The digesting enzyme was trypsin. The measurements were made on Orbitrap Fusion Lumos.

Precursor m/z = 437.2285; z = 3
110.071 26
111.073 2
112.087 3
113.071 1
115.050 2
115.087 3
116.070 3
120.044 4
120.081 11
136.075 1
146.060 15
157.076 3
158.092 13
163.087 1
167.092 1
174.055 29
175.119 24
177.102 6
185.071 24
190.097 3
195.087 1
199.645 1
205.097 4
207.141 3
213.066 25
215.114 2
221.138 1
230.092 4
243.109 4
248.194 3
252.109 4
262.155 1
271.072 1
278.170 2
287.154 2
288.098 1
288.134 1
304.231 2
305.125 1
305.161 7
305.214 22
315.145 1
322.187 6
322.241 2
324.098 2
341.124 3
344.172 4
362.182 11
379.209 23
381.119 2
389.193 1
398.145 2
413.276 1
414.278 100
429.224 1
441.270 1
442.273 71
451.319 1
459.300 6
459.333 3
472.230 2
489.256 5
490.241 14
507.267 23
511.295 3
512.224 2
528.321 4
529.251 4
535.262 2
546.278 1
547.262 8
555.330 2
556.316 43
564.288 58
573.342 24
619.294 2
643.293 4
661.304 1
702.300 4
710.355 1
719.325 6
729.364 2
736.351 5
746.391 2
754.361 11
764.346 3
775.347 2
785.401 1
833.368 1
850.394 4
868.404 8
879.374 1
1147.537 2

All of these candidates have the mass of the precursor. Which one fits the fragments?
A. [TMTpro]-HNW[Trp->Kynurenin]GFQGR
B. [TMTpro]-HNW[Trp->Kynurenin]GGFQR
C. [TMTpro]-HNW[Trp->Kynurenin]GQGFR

C fits best.

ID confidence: 90%
Assignments: 175.119 (y1) | 322.187 (y2) | 379.209 (y3) | 507.267 (y4) | 564.288 (y5) | 754.361 (y6) | 868.404 (y7) | 442.273 (b1) | 556.316 (b2) | 746.391 (b3) | 158.092 (y1-NH3) | 305.161 (y2-NH3) | 362.182 (y3-NH3) | 489.256 (y4-H2O) | 490.241 (y4-NH3) | 547.262 (y5-NH3) | 729.364 (b3-NH3) | 785.401 (b4-H2O) | 414.278 (a1) | 528.321 (a2) | 177.102 (int(GF-CO)) | 205.097 (int(GF)) | 243.109 (int(GQG)) | 305.125 (int(NW[Trp->Kynurenin])) | 110.071 (Imm-H) | 112.087 (Imm-R-NH3) | 120.081 (Imm-F) | 305.214 (intact tag)